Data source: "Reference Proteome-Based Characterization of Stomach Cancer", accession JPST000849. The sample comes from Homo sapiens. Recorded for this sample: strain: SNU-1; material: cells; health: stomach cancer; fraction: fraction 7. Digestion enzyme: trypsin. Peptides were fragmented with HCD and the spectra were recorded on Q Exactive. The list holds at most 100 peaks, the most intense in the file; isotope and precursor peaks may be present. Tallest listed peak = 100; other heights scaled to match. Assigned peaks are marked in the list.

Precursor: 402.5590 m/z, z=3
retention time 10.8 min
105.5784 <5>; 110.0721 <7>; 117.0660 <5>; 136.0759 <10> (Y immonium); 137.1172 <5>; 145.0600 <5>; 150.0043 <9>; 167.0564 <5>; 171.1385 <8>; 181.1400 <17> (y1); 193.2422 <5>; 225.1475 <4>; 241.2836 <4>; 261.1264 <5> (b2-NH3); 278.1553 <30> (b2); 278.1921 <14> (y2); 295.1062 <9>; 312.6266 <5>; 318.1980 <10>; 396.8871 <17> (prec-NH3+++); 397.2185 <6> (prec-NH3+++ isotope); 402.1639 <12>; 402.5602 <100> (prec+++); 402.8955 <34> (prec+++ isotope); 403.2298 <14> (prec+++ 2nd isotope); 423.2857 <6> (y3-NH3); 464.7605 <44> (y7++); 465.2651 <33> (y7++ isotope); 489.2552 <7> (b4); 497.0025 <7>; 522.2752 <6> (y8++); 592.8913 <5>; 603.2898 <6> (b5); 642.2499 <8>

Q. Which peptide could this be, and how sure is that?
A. R[Label:13C(6)]DPNNYR[Label:13C(6)]PR[Label:13C(6)]
Estimated confidence: 0.99

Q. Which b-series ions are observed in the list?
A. b2, b4 and b5.